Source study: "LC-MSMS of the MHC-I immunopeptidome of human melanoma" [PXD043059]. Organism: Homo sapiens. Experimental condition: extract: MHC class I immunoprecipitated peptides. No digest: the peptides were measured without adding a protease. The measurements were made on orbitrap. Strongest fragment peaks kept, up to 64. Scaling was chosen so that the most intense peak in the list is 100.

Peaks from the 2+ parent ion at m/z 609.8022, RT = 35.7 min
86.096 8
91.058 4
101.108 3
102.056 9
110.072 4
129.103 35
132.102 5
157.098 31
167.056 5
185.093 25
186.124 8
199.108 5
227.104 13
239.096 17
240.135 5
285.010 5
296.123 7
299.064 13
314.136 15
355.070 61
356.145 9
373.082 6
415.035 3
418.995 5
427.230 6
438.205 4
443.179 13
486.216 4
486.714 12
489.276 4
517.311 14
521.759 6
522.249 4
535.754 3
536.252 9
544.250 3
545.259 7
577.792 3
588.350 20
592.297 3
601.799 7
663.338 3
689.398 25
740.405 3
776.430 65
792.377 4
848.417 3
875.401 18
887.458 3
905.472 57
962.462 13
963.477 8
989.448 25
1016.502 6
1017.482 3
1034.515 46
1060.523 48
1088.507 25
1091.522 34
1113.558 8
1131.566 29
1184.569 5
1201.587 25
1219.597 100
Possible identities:
1. SPEESTATQRL (99%)
Theoretical neutral mass: 1217.5888 Da
Precursor error: +0.9 ppm
Backbone bonds with an ion: 8 of 10
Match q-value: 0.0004
Protein's organism: Homo sapiens
Precursor neutral mass: 1217.590 Da
Fragment annotation: 86.096 is immonium L/I, 102.056 is immonium E, 132.102 is y1, 157.098 is a2, 185.093 is b2, 296.123 is b3-H2O, 314.136 is b3, 356.145 is PEE internal, 443.179 is b4, 517.311 is y4, 588.350 is y5, 689.398 is y6, 776.430 is y7, 887.458 is y8-H2O, 905.472 is y8, 1016.502 is y9-H2O, 1017.482 is y9-NH3, 1034.515 is y9, 1113.558 is y10-H2O, 1131.566 is y10